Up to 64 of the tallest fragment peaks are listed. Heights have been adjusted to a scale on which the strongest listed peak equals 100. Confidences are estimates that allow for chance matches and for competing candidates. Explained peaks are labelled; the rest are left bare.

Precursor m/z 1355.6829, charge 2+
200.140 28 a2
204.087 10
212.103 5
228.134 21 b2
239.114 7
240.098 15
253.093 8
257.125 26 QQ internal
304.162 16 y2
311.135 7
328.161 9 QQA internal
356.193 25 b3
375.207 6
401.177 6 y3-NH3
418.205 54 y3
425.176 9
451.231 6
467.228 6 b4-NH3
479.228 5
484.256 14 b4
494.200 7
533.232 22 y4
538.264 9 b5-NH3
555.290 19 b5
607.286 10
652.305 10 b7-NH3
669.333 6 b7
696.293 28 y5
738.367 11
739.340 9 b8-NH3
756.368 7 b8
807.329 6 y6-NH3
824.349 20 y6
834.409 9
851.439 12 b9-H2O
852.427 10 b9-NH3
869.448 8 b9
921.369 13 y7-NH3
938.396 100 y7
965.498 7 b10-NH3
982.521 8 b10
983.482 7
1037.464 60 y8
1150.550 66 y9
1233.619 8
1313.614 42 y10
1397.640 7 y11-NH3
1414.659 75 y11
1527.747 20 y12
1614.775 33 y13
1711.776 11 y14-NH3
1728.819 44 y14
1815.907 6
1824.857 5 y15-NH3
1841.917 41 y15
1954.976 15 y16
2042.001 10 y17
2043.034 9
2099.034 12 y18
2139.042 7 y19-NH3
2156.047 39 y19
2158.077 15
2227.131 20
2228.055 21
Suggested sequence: NIQQAGGSLLNSITYLVNQYDNER [high]
Modifications: none; Calculated monoisotopic mass: 2709.3358 Da; Matched intensity: 83%; Bond coverage: 21 of 23; Protein match: Globin domain-containing protein (M513_08748, A0A085N7E6); Residues: 54-77; Observed mass: 2709.351 Da; Order taken from the database: N1-I2, E23-R24

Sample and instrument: Sample organism: Trichuris suis. SDS-PAGE band excised, reduced, alkylated, in-gel trypsin digestion; nano-LC on Acclaim PepMap C18 (25 cm) with acetonitrile/formic acid gradient; Q Exactive HF Orbitrap, positive mode, top-10 HCD data-dependent acquisition. Protein digestion was performed with trypsin.